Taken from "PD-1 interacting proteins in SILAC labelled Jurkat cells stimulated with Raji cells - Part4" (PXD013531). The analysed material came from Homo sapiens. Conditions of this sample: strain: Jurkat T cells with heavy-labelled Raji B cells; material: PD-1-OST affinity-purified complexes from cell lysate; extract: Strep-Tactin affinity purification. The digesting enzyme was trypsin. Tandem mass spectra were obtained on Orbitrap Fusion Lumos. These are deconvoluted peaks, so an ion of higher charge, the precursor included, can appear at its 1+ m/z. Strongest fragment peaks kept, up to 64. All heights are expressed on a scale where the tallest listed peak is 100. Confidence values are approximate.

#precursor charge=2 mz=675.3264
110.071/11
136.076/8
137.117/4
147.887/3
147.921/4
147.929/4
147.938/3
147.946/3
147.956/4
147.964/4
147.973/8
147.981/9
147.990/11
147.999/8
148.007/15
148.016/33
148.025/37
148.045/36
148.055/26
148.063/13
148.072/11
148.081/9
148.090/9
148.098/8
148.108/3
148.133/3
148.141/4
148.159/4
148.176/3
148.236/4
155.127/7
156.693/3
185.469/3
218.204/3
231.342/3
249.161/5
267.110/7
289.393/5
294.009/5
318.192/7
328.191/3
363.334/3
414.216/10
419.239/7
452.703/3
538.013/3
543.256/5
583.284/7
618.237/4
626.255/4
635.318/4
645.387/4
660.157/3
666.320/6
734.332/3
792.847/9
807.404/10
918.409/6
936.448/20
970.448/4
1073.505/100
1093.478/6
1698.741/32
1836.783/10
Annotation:
155.127,y1+ +K(+8.01)
318.192,y2+ +Y
419.239,y3+ +T
635.318,y5+ +TD
807.404,y7+ +AT
936.448,y8+ +E
1073.505,y9+ +H
414.216,b3+ +LYH
543.256,b4+ +E
137.117,y1-H2O+
249.161,a2+
666.320,p-H2O++
110.071,imm H
136.076,imm Y
Ranked matches:
  LYHEATTDTYK(+8.01): 99%
Modifications: a heavy SILAC label on K11
Formula: C54[13C]6H88N12[15N]2O21
Theoretical neutral mass: 1348.6390 Da
Matched intensity: 33%
Protein: Transmembrane protein 70, mitochondrial (TMEM70, Q9BUB7)
Organism: Homo sapiens
Measured neutral mass: 1348.638 Da
Residues whose order the peaks leave open: L1-Y2, A5-T6, T7-D8